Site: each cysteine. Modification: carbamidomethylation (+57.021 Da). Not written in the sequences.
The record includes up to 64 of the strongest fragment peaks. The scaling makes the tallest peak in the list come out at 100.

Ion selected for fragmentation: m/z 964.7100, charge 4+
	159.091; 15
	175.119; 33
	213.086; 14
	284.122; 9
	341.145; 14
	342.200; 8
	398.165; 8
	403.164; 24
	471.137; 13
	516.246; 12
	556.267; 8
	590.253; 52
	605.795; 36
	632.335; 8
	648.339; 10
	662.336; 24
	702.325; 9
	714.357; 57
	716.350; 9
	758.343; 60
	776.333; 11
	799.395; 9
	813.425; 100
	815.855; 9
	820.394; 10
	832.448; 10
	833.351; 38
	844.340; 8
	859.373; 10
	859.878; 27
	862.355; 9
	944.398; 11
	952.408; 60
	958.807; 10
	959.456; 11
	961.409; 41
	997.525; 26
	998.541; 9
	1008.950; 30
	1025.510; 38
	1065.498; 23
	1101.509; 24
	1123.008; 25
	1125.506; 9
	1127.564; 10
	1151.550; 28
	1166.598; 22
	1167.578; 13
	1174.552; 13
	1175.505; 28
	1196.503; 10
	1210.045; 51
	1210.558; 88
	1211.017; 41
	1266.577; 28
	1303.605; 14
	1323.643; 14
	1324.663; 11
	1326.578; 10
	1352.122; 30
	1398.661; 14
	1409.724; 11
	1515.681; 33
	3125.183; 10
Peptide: [+42.0106]-IMRPTDVPDTGLLCDLLWSDPDKDVQGWGENDR 0.90
Modified residues: acetylation on the N-terminus | Error: +5.9 ppm | Protein match: Serine/threonine-protein phosphatase PP1-beta catalytic subunit (PPP1CB, P62140) | Taxon: Homo sapiens | Precursor neutral mass: 3854.811 Da | Order not fixed by the main ion series: I1-C14, P21-D22, G29-E30, N31-D32
Interpreted peaks:
  175.119 y1
  590.253 y5
  776.333 y6
  833.351 y7
  961.409 y8
  1175.505 y10
  1303.605 y11
  1515.681 y13
  758.343 y13^2+
  815.855 y14^2+
  859.373 y15^2+
  952.408 y16^2+
  1008.950 y17^2+
  1065.498 y18^2+
  1123.008 y19^2+
  1398.661 b24^2+
  1151.550 b30^3+
  342.200 internal-DLL
  159.091 immonium W

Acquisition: The sample was sourced from Homo sapiens. The sample: material: monocyte culture supernatant (secretome); method: SDS-PAGE in-gel digest, nanoLC-MS/MS Q Exactive HCD, label-free. The sample was digested using trypsin. Fragmentation used: HCD.